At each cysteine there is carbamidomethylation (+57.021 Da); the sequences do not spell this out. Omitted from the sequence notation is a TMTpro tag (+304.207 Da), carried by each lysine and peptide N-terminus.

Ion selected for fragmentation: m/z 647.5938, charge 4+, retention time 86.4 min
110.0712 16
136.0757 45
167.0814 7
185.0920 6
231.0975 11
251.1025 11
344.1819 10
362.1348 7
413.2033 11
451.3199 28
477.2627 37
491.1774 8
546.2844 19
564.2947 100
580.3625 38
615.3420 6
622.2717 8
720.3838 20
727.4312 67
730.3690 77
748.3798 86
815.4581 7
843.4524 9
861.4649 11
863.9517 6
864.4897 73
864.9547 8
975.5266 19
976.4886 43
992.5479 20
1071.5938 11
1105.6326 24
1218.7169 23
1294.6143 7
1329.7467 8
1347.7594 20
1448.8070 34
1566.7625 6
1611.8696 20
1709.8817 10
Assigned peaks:
- 110.0712: Imm-H
- 136.0757: Imm-Y
- 167.0814: internal SP-H2O
- 185.0920: internal SP
- 231.0975: internal TE
- 344.1819: internal TEL
- 413.2033: internal PSID
- 451.3199: y1
- 477.2627: b2
- 546.2844: b3-H2O
- 564.2947: b3
- 580.3625: y2
- 720.3838: a5
- 727.4312: y3
- 730.3690: b5-H2O
- 748.3798: b5
- 843.4524: b6-H2O
- 861.4649: b6
- 863.9517: y11++
- 864.4897: y4
- 975.5266: y5-NH3
- 976.4886: b7
- 992.5479: y5
- 1105.6326: y6
- 1218.7169: y7
- 1329.7467: y8-H2O
- 1347.7594: y8
- 1448.8070: y9
- 1611.8696: y10
- 1709.8817: y11-NH3
What it could be: {"GDSPSIDYTELLQHFEK": "near certain"}
Mods: only the fixed ones; Formula: C104[13C]14H181N23[15N]4O37; Error: -0.1 ppm; Matched intensity: 92%; Bonds covered: 14 of 16; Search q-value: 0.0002; Source protein: Protein VAC14 homolog (Vac14, Q80W92); Residues: 742-758; Protein's organism: Rattus norvegicus; Residues the ladder does not order: G1-D2, P4-S5

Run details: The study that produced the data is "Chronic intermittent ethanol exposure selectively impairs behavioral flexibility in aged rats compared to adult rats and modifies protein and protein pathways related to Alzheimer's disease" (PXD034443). Species of origin: Rattus norvegicus. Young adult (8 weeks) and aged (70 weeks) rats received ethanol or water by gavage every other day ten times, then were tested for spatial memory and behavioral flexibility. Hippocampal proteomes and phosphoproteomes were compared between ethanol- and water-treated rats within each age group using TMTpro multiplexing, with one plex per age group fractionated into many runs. Sample conditions: material: hippocampus; time: aged (70 weeks old at start); tmt mix: ethanol gavage and water gavage rats; fraction: 1. Proteins were digested with trypsin. Instrument: Q Exactive HF.